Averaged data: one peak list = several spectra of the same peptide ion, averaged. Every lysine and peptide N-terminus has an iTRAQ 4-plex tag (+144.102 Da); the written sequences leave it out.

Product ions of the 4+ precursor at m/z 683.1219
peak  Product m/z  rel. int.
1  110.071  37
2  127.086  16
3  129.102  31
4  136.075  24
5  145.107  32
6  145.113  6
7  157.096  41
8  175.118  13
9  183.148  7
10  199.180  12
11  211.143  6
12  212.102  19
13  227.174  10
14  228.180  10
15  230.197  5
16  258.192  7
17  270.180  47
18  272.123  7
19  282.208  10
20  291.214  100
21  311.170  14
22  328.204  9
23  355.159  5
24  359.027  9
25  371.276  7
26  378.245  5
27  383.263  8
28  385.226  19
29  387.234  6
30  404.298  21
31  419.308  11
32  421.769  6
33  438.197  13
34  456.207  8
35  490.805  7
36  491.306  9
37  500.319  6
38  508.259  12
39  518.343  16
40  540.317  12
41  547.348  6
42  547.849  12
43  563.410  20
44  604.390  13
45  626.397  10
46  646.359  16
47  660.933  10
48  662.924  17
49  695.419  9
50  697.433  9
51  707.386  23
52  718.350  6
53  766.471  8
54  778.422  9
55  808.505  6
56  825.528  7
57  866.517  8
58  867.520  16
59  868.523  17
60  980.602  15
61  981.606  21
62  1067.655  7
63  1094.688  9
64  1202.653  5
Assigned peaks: 110.071 imm H, 145.107 tag ion, 230.197 a1, 258.192 b1, 291.214 y1, 311.170 internal PNV, 328.204 b4^2, 371.276 b2, 385.226 b5^2, 508.259 b7^2, 518.343 b3, 540.317 y7^2, 646.359 y9^2
Candidate sequences:
* ILFHNMDPNVIPDKNLSSDK (prob. 90%)
Mods: only the fixed ones | Monoisotopic mass: 2728.4584 Da | Backbone bonds with an ion: 9 of 19 | Order taken from the database: M6-D7, P8-I11, P12-D13, K14-D19

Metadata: The sample originates from Plasmodium falciparum. Fragmentation | HCD.